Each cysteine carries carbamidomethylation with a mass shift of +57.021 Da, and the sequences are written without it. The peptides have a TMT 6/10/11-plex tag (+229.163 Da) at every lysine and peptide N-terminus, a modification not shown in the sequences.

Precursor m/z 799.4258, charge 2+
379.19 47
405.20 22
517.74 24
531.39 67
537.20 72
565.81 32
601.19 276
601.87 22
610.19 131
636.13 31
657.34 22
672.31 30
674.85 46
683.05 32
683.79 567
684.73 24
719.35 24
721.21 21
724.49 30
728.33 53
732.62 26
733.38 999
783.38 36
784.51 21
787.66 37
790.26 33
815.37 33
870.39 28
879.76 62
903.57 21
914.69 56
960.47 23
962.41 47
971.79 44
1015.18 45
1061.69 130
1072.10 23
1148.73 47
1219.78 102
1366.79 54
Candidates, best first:
* ENLAASFVSAFVN: almost certain
Elemental formula: C70[13C]4H113N16[15N]O22 | Calculated monoisotopic mass: 1596.8351 Da | Protein: 26S proteasome non-ATPase regulatory subunit 2 (PAPYR_8540, A0ABQ8UAF9) | Position in protein: 165-177 | Taxon: Paratrimastix pyriformis | Neutral mass: 1596.837 Da | Order not fixed by the main ion series: E1-A4, V12-N13
Fragment ions:
mz,ion
379.19,y3
537.20,y5
657.34,b4
728.33,b5
783.38,y7
784.51,y7 M+1
815.37,b6
870.39,y8
962.41,b7
1061.69,b8
1148.73,b9
1219.78,b10
1366.79,b11

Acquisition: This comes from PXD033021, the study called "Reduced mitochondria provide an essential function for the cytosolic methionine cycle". The sample comes from Paratrimastix pyriformis. Experimental condition: material: cells; tmt channels: differential centrifugation subcellular fractions (LOPIT). The digestion used trypsin. Run on Orbitrap Fusion, fragmented with CID. MS2 resolution: low (0.5 m/z tolerance).